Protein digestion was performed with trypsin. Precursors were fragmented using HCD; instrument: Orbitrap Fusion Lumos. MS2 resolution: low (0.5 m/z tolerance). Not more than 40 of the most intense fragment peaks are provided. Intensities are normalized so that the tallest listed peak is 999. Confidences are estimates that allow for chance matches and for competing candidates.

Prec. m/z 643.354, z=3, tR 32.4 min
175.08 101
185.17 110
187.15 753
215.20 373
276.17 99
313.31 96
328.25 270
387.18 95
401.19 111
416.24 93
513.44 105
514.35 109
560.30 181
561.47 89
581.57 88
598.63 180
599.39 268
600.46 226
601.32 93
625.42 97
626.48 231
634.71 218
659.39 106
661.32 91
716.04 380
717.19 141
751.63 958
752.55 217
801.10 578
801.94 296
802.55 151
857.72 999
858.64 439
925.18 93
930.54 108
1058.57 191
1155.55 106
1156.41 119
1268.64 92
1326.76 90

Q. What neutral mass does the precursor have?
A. 1927.040 Da; that is (m/z − 1.00728) times 3.

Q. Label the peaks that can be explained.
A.
mz,ion
857.72,y16^2
751.63,y14^2
187.15,a2
801.10,y15^2
716.04,y13^2
215.20,b2
328.25,b3
634.71,y12^2 or b12^2
514.35,y5-17
513.44,y5-18
276.17,y2
625.42,y12-18^2
1268.64,b12
661.32,b6

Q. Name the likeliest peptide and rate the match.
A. {"TILVAYAPRPEGEAALEK": 0.99}

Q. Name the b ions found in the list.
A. b2, b3, b6 and b12.

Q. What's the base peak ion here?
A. The m/z 857.72 peak is y16^2, meaning the last 16 residues (LVAYAPRPEGEAALEK), charge 2+.